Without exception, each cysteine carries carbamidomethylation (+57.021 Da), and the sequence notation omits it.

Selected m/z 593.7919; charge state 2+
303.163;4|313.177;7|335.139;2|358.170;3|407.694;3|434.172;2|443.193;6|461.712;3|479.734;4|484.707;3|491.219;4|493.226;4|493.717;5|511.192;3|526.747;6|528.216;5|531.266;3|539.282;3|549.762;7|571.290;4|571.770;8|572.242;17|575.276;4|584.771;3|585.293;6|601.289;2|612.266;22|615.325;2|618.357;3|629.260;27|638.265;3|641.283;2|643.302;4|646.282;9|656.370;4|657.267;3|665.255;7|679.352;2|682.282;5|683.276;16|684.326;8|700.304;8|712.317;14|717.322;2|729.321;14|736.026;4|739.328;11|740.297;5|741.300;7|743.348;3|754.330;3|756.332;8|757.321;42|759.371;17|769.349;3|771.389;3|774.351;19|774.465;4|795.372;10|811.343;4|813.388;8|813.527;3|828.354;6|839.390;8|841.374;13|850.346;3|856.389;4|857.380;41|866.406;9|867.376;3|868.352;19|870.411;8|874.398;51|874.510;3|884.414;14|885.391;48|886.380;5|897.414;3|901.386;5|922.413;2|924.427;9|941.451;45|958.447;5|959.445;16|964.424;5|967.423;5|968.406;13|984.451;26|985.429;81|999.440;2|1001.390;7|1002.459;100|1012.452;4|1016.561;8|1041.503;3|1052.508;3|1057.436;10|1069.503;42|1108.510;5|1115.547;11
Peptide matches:
  ALQDFHTAGQV: secure, 99%
Modified residues: none
Theoretical neutral mass: 1185.5778 Da
Bond coverage: 9 of 10
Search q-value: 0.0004
Protein match: Fructose-bisphosphate aldolase (PDIGIT_LOCUS13135, A0A9W4UQG6)
Organism: Periconia digitata
Observed mass: 1185.569 Da
Peak annotations:
ion	m/z
y_3	303.163
internal TAGQ	358.170
y_9-NH3++	493.226
b_10-NH3++	526.747
internal QDFH	528.216
y_10-NH3++	549.762
b_5	575.276
p-NH3++	585.293
y_7	759.371
b_7-H2O	795.372
b_7	813.388
y_8-H2O	856.389
y_8-NH3	857.380
b_8-H2O	866.406
y_8	874.398
b_8	884.414
b_9-NH3	924.427
b_9	941.451
y_9-H2O	984.451
y_9-NH3	985.429
y_9	1002.459
a_10	1041.503
b_10	1069.503
y_10	1115.547

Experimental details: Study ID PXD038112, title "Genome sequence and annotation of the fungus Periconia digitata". Sample origin: Periconia digitata. The peptides result from digestion with trypsin. For these measurements the instrument was timsTOF Pro.